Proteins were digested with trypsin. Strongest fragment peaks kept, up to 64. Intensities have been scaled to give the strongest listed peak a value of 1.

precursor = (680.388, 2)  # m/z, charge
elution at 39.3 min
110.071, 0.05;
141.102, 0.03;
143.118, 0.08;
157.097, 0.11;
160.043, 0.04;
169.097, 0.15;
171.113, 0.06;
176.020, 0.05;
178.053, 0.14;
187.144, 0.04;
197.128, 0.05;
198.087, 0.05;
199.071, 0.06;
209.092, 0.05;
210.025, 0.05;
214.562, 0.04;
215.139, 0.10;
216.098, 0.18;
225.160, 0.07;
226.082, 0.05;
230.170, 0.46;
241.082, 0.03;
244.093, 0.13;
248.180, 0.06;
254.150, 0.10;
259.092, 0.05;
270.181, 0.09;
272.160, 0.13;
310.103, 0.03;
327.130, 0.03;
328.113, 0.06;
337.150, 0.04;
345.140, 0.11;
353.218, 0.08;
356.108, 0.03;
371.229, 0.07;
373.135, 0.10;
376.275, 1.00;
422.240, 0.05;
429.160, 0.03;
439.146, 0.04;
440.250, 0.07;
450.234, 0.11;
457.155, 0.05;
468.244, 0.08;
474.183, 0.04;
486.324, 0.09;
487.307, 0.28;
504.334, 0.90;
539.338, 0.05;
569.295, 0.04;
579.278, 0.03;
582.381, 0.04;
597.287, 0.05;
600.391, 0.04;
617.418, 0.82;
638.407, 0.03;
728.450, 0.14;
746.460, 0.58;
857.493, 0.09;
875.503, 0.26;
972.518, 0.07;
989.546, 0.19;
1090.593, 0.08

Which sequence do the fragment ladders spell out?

Given a precursor m/z of 680.388 and a charge of 2+, the neutral mass equals 1358.761 Da.

y ions in order from the C-terminus, measured from water plus a proton (19.018):
y1 376.275: +357.257 = K(+229.16)
y2 504.334: +128.059 = Q
y3 617.418: +113.084 = L/I
y4 746.460: +129.042 = E
y5 875.503: +129.043 = E
y6 989.546: +114.043 = N
y7 1090.593: +101.047 = T
Step from the last y ion to MH+: 269.18 = tentatively L/I + R, order unknown

b ions in order from the N-terminus, measured from a proton (1.007):
b? 157.097: +156.090 = tentatively R, or G + V, order unknown
b? 270.181: +113.084 = L/I
b? 371.229: +101.048 = T

Reading, N- to C-terminus: {156.090}LTNEELQK[+229.1629] (unresolved stretches are given as masses). Leu and Ile weigh the same, so both are written L.

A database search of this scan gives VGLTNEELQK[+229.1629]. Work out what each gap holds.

156.090 = VG (calculated 156.090)
The peptide's calculated mass is 1358.761 Da.

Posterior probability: 99%
Matched peaks:
int GL-CO: 143.118
b2: 157.097
int GL: 171.113
int LT-CO: 187.144
int LT-H2O: 197.128
int TN-H2O: 198.087
int LT: 215.139
int TN: 216.098
int NE-H2O: 226.082
whole tag: 230.170
int EE-H2O: 241.082
int NE: 244.093
int GLT-H2O: 254.150
int EE: 259.092
b3: 270.181
int GLT: 272.160
int TNE-H2O: 327.130
int TNE: 345.140
b4-H2O: 353.218
b4: 371.229
int NEE: 373.135
y1: 376.275
b5-NH3: 468.244
int TNEE: 474.183
y2-H2O: 486.324
y2-NH3: 487.307
y2: 504.334
b6-NH3: 597.287
y3-NH3: 600.391
y3: 617.418
y4-H2O: 728.450
y4: 746.460
y5-H2O: 857.493
y5: 875.503
y6-NH3: 972.518
y6: 989.546
y7: 1090.593